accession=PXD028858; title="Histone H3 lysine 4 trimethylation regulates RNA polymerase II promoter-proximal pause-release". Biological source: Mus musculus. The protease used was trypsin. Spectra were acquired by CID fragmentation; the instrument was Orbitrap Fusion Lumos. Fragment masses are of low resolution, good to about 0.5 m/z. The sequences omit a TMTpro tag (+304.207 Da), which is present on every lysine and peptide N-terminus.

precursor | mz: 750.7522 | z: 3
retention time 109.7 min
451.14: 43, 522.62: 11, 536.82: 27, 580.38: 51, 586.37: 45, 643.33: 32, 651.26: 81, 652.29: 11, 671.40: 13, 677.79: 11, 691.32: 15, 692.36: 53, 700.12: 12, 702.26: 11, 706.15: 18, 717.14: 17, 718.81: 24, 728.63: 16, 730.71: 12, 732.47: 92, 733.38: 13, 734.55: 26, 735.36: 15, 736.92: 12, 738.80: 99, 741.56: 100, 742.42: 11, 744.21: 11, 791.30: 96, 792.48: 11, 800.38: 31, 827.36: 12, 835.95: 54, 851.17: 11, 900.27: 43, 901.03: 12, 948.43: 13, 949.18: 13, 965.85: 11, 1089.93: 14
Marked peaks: 451.14 y1 +K; 580.38 y2 +E; 651.26 y3 +A; 851.17 y5 +TV; 702.26 b3 +HLM[+15.9949]; 536.82 b6++ +EIQ; 586.37 b7++ +V; 643.33 b8++ +N; 700.12 b10++ +GG; 800.38 b12++ +TV; 835.95 b13++ +A; 900.27 b14++ +E; 691.32 b10-H2O++; 652.29 y3 isotope
Candidate: HLM[+15.9949]EIQVNGGTVAEK
Probability: 98%
Chemical formula: C85[13C]14H166N22[15N]4O30S
Theoretical neutral mass: 2249.2335 Da
Precursor error: +0.6 ppm
Explained intensity: 39%
Bond coverage: 8 of 14
Protein match: Large ribosomal subunit protein uL3 (Rpl3, P27659)
Observed mass: 2249.235 Da
Residues the ladder does not order: H1-M3, E4-Q6, T11-V12